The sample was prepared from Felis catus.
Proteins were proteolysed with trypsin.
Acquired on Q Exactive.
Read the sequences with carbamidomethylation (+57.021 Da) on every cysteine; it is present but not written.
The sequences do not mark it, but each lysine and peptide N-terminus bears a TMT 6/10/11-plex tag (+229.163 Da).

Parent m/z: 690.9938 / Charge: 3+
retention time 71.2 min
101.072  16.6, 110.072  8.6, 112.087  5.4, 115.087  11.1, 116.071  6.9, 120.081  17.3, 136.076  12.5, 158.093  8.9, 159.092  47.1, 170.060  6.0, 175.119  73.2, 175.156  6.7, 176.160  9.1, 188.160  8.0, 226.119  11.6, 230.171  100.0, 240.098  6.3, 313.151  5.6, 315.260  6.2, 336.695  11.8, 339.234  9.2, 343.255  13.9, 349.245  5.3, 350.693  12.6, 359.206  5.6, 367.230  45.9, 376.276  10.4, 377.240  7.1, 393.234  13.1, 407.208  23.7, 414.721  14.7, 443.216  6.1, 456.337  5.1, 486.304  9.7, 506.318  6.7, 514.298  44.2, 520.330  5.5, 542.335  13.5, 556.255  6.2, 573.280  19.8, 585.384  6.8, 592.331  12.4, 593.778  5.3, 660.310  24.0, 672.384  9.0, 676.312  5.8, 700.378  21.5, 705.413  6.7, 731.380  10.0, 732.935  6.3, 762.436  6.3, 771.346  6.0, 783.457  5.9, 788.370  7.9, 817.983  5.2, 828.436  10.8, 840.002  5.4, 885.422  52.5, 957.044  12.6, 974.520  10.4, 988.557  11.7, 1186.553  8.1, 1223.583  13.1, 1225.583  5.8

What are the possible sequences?
HFWQQDDPQSPWDR [99%]

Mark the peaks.
101.072 immonium Q, 110.072 immonium H, 112.087 immonium R-17, 120.081 immonium F, 158.093 y1-17, 159.092 immonium W, 175.119 y1, 226.119 int PQ, 230.171 whole tag, 313.151 int PQS, 339.234 a1, 350.693 b3^2+, 367.230 b1, 414.721 b4^2+, 443.216 y7^2+, 486.304 a2, 514.298 b2, 556.255 y4-17, 573.280 y4, 593.778 b7^2+, 660.310 y5, 672.384 a3, 700.378 b3, 771.346 y6-17, 788.370 y6, 828.436 b4, 885.422 y7, 1186.553 b7
Likely also present: FTNIGPDTMR/2 at m/z 690.86, with 407.208 y3, 592.331 b3, 676.312 y6, 705.413 b4, 762.436 b5, 974.520 b7